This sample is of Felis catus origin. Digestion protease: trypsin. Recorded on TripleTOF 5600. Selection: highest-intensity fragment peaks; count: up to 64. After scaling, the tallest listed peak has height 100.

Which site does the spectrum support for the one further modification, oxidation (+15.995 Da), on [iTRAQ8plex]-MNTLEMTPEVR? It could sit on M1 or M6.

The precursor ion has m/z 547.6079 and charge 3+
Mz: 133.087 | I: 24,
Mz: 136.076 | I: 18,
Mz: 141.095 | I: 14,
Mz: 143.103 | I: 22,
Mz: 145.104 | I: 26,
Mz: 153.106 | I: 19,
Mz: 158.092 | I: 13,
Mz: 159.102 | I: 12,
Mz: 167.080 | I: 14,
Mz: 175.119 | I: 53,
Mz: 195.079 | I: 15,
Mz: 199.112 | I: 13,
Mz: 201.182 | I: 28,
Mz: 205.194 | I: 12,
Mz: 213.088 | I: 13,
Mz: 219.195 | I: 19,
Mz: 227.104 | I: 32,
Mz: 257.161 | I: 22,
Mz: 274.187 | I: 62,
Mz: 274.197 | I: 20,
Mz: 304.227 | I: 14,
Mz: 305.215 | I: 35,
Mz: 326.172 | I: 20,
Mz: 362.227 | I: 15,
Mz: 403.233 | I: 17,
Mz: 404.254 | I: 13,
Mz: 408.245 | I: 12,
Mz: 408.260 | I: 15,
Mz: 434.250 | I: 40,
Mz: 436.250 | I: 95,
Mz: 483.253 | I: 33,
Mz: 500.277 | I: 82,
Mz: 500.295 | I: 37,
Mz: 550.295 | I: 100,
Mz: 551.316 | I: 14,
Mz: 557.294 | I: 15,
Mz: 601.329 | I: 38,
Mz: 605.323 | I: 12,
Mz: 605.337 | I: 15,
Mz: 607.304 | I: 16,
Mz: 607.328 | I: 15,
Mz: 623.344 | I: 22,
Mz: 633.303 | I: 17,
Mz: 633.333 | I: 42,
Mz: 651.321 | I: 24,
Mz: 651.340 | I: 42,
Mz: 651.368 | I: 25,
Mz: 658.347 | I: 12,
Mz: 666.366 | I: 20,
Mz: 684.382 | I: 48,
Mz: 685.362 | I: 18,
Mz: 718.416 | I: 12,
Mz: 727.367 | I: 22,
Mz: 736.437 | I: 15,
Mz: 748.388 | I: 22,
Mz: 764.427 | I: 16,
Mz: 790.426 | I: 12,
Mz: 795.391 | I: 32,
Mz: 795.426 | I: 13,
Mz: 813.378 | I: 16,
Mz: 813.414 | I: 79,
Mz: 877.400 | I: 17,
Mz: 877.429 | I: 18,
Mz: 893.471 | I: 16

ion(s): b1 at 436.250, b2 at 550.295 and b3 at 651.340 | fits: M6 | does not fit: M1. Answer: M6 ([iTRAQ8plex]-MNTLEM[Oxidation]TPEVR).

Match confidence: confident
Assignments: y1 175.119, y2 274.187, y3 403.233, y4 500.277, y5 601.329, y7 877.400, b1 436.250, b2 550.295, b3 651.340, b4 764.427, b5 893.471, y1-NH3 158.092, y2-NH3 257.161, y4-NH3 483.253, y7-CH4SO 813.414, b3-H2O 633.333, a1 408.260, a3 623.344, int(PE) 227.104, int(PEV) 326.172